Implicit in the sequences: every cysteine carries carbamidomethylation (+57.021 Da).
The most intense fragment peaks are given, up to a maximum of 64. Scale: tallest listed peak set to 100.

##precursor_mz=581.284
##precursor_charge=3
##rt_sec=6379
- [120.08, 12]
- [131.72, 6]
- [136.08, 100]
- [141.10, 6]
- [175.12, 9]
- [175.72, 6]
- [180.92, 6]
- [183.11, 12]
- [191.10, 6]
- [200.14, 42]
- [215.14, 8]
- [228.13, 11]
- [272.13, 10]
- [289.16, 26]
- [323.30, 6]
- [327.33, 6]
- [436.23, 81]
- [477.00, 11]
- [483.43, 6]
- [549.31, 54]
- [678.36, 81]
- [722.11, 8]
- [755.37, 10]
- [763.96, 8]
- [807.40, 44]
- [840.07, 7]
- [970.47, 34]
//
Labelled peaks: 175.12: y1; 289.16: y2; 436.23: y3; 549.31: y4; 678.36: y5; 807.40: y6; 970.47: y7; 228.13: b2; 272.13: y2-NH3; 755.37: b8-NH3; 200.14: a2; 215.14: int LT; 120.08: imm(F); 136.08: imm(Y)
Assignment: NLGSLTDAYEEIFNR
Confidence: 0.99
Modified residues: none; Monoisotopic mass: 1740.8319 Da; Explained intensity: 85%; Bond coverage: 8 of 14; Taxon: Bacillus subtilis; Order not fixed by the main ion series: N1-L2, G3-A8

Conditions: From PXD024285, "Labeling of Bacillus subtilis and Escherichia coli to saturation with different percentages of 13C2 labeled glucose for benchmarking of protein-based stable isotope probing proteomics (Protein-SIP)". The study covers Escherichia coli and Bacillus subtilis subsp. subtilis 6051-HGW. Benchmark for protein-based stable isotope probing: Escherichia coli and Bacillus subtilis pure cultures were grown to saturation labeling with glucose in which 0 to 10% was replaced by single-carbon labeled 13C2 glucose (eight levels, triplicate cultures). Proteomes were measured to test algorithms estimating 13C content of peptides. Digestion of the proteins employed trypsin. MS/MS on Q Exactive Plus, fragmentation by HCD.